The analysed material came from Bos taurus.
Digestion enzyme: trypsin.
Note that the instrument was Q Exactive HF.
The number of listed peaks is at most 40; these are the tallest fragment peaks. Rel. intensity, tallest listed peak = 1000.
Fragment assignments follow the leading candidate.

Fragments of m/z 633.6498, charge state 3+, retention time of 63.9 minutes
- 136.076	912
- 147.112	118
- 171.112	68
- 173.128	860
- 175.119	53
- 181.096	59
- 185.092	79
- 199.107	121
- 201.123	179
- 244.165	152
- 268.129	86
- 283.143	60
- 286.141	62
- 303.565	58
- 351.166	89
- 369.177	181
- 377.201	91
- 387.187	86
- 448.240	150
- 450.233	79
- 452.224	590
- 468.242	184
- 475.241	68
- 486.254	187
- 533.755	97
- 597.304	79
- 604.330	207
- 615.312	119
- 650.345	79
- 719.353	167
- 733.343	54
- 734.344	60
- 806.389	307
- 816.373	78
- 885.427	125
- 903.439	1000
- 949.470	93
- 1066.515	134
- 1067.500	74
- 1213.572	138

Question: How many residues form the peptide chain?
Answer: It contains 18 residues.

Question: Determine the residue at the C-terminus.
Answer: K = lysine.

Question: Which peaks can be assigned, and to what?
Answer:
147.112 → y1+ +K
377.201 → y3+ +TE
448.240 → y4+ +A
604.330 → y6+ +GV
719.353 → y7+ +D
806.389 → y8+ +S
903.439 → y9+ +P
452.224 → y9++
533.755 → y10++ +Y
1213.572 → y11+ +F
201.123 → b2+ +SI
486.254 → b5+ +PTS
885.427 → y9-H2O+
468.242 → b5-H2O+
173.128 → a2+
171.112 → int(VA)
181.096 → int(PT-H2O)
185.092 → int(PS)
199.107 → int(PT)
268.129 → int(PTS-H2O)
286.141 → int(PTS)
387.187 → int(PTST)
136.076 → imm Y

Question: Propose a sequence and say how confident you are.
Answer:
1. SIPTSTVFYPSDGVATEK (very strong, 99%)